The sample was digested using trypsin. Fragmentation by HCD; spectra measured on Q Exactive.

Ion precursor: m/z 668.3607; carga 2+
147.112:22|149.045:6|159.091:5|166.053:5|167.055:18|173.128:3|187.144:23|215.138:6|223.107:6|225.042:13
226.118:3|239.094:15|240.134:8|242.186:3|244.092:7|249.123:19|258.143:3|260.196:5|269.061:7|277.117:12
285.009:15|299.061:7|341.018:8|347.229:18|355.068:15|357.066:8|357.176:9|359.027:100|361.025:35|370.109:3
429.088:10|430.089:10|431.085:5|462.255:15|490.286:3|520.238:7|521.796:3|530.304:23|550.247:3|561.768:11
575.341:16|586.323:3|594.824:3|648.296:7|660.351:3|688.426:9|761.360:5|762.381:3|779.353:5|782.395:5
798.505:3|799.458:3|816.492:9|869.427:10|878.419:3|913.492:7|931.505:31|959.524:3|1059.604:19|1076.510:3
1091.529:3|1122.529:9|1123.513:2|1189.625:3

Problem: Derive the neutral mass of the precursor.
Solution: Using (m/z − 1.00728) × 2, the mass is 1334.707 Da.

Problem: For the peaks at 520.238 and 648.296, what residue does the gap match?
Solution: Delta = 128.058; match: glutamine (Q) (residue mass 128.059).

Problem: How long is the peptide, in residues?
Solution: 11 amino acid residues.

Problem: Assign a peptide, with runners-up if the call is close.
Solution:
1. FEKDQIIDSLK (confidence 0.99)

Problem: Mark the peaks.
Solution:
147.112,y1+
242.186,y2-H2O+
249.123,a2+
260.196,y2+
277.117,b2+
347.229,y3+
357.176,int. DQI
462.255,y4+
520.238,b4+
521.796,y9-NH3++
530.304,y9++
575.341,y5+
594.824,y10++
648.296,b5+
688.426,y6+
799.458,y7-NH3+
816.492,y7+
913.492,y8-H2O+
931.505,y8+
1059.604,y9+
1076.510,b9+

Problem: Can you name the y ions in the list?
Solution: y1, y2, y3, y4, y5, y6, y7, y8, y9 and y10.